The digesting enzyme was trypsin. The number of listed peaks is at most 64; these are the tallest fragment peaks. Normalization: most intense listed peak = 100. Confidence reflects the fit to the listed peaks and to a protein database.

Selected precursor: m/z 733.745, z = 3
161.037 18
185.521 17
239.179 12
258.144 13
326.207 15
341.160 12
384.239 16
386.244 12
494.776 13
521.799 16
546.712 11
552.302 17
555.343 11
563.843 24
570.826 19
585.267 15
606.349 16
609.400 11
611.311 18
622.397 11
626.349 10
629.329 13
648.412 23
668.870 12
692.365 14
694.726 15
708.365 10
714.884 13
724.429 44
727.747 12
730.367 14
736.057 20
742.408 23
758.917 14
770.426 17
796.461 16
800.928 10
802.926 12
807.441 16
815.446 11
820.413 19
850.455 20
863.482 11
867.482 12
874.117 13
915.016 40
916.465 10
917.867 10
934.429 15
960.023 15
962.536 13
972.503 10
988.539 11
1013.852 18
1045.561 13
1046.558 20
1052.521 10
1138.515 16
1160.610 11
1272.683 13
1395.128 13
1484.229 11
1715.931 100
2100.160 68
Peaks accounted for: {"y5": 609.40, "y6": 724.43, "y8": 988.54, "y8++": 494.78, "y9": 1045.56, "y11": 1272.68, "y15": 1715.93, "y16++": 915.02, "y19": 2100.16, "b3": 258.14, "b12++": 606.35, "y10-H2O++": 570.83, "y17-H2O++": 962.54, "precursor-H2O+++": 727.75}
Sequence: VGTILSIDKNIGTYDIIHVK [highly likely]
Elemental formula: C100H167N25O30 | Calculated monoisotopic mass: 2198.2311 Da | Explained intensity: 35% | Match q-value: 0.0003 | Protein match: 40S ribosomal protein S4 (PBK173_000221800, A0A0Y9WUZ9) | Protein's organism: Plasmodium berghei | Neutral mass: 2198.213 Da | Stretches of unproven order: G2-T3, S6-K9, N10-I11, T13-Y14, I16-K20